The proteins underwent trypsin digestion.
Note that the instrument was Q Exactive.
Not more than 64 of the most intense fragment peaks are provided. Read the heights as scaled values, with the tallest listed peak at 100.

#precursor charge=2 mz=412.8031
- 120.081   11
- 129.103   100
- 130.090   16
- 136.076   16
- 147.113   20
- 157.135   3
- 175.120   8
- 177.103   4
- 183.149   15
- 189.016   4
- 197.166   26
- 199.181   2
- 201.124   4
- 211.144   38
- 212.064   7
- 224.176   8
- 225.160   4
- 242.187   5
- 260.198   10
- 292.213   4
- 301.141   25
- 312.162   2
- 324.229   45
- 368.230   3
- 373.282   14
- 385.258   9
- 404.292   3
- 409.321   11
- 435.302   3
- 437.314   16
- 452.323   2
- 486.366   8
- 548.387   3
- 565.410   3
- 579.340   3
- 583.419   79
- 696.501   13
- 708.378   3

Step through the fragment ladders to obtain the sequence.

Converting the precursor at m/z 412.8031 (2+) to neutral mass gives 823.592 Da.

Series: y; read from: C-terminus; start: water plus a proton (19.018):
y1 147.113: +128.095 = K
y2 260.198: +113.085 = L/I
y3 373.282: +113.084 = L/I
y4 486.366: +113.084 = L/I
y5 583.419: +97.053 = P
y6 696.501: +113.082 = L/I
MH+ - last y ion: 128.10 = K

Series: b; read from: N-terminus; start: a proton (1.007):
b2 242.187: +241.180 = a mass that would fit K + L/I
b4 452.323: +210.136 = a mass that would fit L/I + P
b5 565.410: +113.087 = L/I
Last b ion to MH+ minus water: 241.18 = a mass that would fit K + L/I

The matched sequence, KLPLLLK, has a theoretical mass of 823.590 Da. The masses do not tell L from I, so that choice is not read from the ladders.

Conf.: 99%
What each peak is:
y1+	147.113
y2+	260.198
y3+	373.282
y4+	486.366
y5+	583.419
y5++	292.213
y6+	696.501
b2+	242.187
b4+	452.323
b5+	565.410
y1-H2O+	129.103
b2-H2O+	224.176
b2-NH3+	225.160
b4-NH3+	435.302
b5-NH3+	548.387
parent-NH3++	404.292
internal LPL	324.229
internal LPLL	437.314